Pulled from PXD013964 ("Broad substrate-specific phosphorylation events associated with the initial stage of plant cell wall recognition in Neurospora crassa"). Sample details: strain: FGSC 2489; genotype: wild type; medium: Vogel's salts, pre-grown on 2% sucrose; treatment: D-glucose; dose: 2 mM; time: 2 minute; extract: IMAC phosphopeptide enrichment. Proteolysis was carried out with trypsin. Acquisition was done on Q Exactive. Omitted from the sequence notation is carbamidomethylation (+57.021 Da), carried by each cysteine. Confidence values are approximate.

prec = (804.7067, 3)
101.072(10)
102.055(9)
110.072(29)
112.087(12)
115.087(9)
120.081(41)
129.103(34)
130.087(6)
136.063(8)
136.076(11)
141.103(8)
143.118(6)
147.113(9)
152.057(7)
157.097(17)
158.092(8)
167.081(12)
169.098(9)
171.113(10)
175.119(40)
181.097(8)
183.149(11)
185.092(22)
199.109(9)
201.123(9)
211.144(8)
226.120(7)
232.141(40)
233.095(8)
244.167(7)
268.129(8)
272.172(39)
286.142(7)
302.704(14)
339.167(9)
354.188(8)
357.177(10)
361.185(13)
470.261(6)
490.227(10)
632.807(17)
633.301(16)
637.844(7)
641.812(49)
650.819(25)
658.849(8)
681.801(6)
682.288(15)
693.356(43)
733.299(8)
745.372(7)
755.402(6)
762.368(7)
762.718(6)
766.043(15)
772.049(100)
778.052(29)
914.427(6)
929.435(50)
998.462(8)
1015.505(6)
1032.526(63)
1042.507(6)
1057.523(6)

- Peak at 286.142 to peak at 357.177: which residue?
  It works out to 71.035, which fits alanine (A) (residue mass 71.037).

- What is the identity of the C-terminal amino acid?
  The residue is arginine (R).

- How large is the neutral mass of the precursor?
  It is 2411.098 Da, since (m/z − 1.00728) × 3 gives that value.

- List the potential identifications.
  SPTAIGRPHDQRS(+79.97)PVNEEEGR 0.99

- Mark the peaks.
  101.072 [immonium Q] | 102.055 [immonium E] | 110.072 [immonium H] | 112.087 [immonium R-NH3] | 143.118 [internal IG-CO] | 157.097 [a2] | 158.092 [y1-NH3] | 167.081 [b2-H2O] | 171.113 [internal IG] | 175.119 [y1] | 181.097 [y3++] | 185.092 [b2] | 199.109 [internal PT] | 232.141 [y2] | 268.129 [b3-H2O] | 286.142 [b3] | 339.167 [b4-H2O] | 357.177 [b4] | 361.185 [y3] | 470.261 [b5] | 490.227 [y4] | 641.812 [y11-H3PO4++] | 658.849 [b12++] | 681.801 [y11-H2O++] | 682.288 [y11-NH3++] | 693.356 [b13-H3PO4++] | 772.049 [prec-H3PO4+++] | 929.435 [y8] | 998.462 [y9-H3PO4] | 1015.505 [b10-NH3] | 1032.526 [b10]

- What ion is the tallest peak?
  m/z 772.049 is prec-H3PO4+++: the whole peptide after loss of phosphoric acid.

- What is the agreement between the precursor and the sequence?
  A theoretical m/z of 804.7066 puts the error at +0.1 ppm.

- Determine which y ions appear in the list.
  y1, y2, y3, y4 and y8.

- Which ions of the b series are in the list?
  b2, b3, b4, b5, b10 and b12.